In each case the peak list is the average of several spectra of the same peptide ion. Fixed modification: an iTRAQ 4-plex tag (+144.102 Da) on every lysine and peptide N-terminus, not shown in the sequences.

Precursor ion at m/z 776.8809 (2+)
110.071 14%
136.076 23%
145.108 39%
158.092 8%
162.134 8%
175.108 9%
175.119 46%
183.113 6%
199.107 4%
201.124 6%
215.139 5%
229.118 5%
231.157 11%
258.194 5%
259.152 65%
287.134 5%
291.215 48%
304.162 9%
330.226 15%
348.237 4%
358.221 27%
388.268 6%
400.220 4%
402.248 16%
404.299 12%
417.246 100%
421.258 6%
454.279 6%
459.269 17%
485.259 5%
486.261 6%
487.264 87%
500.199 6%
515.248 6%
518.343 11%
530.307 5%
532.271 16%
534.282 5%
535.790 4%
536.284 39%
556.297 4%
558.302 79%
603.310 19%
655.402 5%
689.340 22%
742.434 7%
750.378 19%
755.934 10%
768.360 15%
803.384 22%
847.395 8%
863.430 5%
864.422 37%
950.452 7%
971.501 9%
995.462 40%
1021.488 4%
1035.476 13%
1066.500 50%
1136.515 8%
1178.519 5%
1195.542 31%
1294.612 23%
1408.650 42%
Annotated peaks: 417.246 = y3, 487.264 = b3, 558.302 = b4, 259.152 = b1, 1066.500 = y9, 175.119 = y1, 995.462 = y8, 145.108 = intact tag, 864.422 = y7, 1195.542 = y10, 358.221 = b2, 1294.612 = y11, 689.340 = b5, 803.384 = b6, 603.310 = y5, 750.378 = y6, 459.269 = a3, 532.271 = y4, 330.226 = a2, 231.157 = a1, 304.162 = y2, 847.395 = y7-NH3, 158.092 = y1-NH3, 1136.515 = b9, 950.452 = b7, 201.124 = int(VE-CO), 515.248 = y4-NH3, 530.307 = a4, 287.134 = y2-NH3, 229.118 = int(VE), 1178.519 = y10-NH3, 400.220 = y3-NH3, 1021.488 = b8
Proposed peptide: NVEAMNFADIER
Match confidence: firm, 99%
Other possibilities: -
Modified residues: only the fixed ones; Theoretical neutral mass: 1551.7473 Da; Explained intensity: 70%; Order not shown by the fragments: none

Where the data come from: Species: Plasmodium falciparum. These are HCD spectra.